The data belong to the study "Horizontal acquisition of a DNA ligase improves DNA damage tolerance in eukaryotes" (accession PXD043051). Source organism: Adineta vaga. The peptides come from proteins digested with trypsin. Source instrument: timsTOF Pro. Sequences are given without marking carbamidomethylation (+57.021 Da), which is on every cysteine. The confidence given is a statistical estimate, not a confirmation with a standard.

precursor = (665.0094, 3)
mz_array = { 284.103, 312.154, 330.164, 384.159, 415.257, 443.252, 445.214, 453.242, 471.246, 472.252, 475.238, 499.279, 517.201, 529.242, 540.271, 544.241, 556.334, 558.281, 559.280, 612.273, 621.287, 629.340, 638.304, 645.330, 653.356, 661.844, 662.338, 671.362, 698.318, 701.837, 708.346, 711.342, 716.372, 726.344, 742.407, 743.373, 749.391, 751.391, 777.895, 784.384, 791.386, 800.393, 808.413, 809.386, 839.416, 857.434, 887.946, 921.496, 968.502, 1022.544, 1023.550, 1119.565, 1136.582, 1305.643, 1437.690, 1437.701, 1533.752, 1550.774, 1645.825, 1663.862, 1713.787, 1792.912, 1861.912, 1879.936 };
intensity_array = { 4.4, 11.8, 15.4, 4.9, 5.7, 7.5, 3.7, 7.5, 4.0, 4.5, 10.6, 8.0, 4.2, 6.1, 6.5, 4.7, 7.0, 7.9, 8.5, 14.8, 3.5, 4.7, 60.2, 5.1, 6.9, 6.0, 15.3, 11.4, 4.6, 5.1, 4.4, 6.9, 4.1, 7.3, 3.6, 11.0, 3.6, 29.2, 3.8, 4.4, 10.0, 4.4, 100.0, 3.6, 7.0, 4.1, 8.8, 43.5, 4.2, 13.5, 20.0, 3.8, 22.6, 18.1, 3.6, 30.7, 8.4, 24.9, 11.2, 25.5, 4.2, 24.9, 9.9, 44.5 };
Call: LSELLDWNTLGIYYHR
How sure: 0.99
Modifications: none
Elemental formula: C93H137N23O26
Calculated monoisotopic mass: 1992.0105 Da
Error: -2.1 ppm
Intensity explained: 69%
Bonds covered: 13 of 15
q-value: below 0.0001
Stretches of unproven order: Y14-R16
Annotation:
  312.154 b3-H2O
  330.164 b3
  415.257 a4
  443.252 b4
  471.246 ELLD internal
  475.238 y3
  529.242 LDWN internal
  556.334 b5
  621.287 y4-NH3
  638.304 y4
  653.356 b6-H2O
  661.844 y10(2+)
  671.362 b6
  751.391 y5
  791.386 y6-NH3
  808.413 y6
  857.434 b7
  887.946 y14-H2O(2+)
  921.496 y7
  1022.544 y8
  1119.565 y9-NH3
  1136.582 y9
  1305.643 y10-NH3
  1437.690 y11
  1533.752 y12-NH3
  1550.774 y12
  1663.862 y13
  1792.912 y14
  1861.912 y15-H2O
  1879.936 y15